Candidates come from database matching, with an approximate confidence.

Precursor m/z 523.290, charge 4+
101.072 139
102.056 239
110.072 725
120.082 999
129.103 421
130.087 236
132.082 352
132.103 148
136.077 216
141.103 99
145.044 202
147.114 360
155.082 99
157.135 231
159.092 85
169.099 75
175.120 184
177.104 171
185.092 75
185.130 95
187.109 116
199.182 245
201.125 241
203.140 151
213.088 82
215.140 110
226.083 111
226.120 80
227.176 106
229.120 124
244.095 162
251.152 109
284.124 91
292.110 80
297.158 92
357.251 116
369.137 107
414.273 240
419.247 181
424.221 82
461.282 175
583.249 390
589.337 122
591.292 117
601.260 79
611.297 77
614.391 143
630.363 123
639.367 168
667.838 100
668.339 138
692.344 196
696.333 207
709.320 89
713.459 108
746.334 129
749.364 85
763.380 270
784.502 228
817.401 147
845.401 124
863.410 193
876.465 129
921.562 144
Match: ENNKDLVENIHAVSIGPLK (confidence 99%)
Modifications: none | Elemental formula: C91H152N26O30 | Calculated monoisotopic mass: 2089.1168 Da | Backbone bonds with an ion: 10 of 18 | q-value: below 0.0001 | Protein: Probable electron transfer flavoprotein subunit beta (CAALFM_CR09510CA, A0A1D8PTZ6) | Protein positions: 55-73 | Observed mass: 2089.131 Da | Residues whose order the peaks leave open: E1-N2, N3-D5, L6-V7, E8-I10, S14-I15, P17-L18
Ions assigned:
102.056: a1
110.072: imm(H)
129.103: y1-H2O
130.087: y1-NH3
147.114: y1
226.083: b2-H2O
244.095: b2
357.251: y3
414.273: y4
461.282: y9 2+
583.249: b5-H2O
601.260: b5
614.391: y6
630.363: y12-H2O 2+
639.367: y12 2+
696.333: b6-H2O
713.459: y7
784.502: y8
921.562: y9

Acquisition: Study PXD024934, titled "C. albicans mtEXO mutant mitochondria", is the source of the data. Taxon: Candida albicans. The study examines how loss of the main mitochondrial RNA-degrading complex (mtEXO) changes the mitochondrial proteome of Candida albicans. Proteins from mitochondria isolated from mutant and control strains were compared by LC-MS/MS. Sample details: material: isolated mitochondria; extract: FASP trypsin digest. The protease here was trypsin. Acquired on LTQ Orbitrap Elite with HCD.